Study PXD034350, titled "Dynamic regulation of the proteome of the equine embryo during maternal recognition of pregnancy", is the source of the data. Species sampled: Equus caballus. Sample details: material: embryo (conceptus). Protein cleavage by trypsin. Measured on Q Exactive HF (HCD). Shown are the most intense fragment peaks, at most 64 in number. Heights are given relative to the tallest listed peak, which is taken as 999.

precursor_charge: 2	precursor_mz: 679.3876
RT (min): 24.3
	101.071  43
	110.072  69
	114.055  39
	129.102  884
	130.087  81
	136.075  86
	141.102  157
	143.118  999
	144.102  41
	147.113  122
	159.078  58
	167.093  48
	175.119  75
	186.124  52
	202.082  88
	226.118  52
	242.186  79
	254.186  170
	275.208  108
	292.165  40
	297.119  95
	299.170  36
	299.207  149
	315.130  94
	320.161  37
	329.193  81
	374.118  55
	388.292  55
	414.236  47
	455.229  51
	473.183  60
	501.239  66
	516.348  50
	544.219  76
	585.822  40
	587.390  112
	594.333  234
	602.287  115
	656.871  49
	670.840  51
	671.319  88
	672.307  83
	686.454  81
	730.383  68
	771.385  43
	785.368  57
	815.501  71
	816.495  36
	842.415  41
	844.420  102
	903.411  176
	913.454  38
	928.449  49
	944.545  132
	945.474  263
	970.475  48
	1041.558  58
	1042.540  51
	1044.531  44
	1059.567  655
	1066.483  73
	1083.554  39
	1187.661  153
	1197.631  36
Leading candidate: [Carbamidomethyl]-LKDEEVAQLKK (likely, 75%); something unlisted (long shot, 25%)
Ions assigned:
- Imm-Q, 101.07
- y1-H2O, 129.10
- y1-NH3, 130.09
- a1, 143.12
- y1, 147.11
- internal LK, 242.19
- y2, 275.21
- internal VAQ, 299.17
- b2, 299.21
- internal DEE, 374.12
- y3, 388.29
- b3, 414.24
- y4, 516.35
- y10-NH3^2, 585.82
- y5, 587.39
- y10^2, 594.33
- b5, 672.31
- y6, 686.45
- b6, 771.39
- y7, 815.50
- b7, 842.42
- y8, 944.55
- b8, 970.48
- y9-H2O, 1041.56
- y9-NH3, 1042.54
- y9, 1059.57
- b9, 1083.55
- y10, 1187.66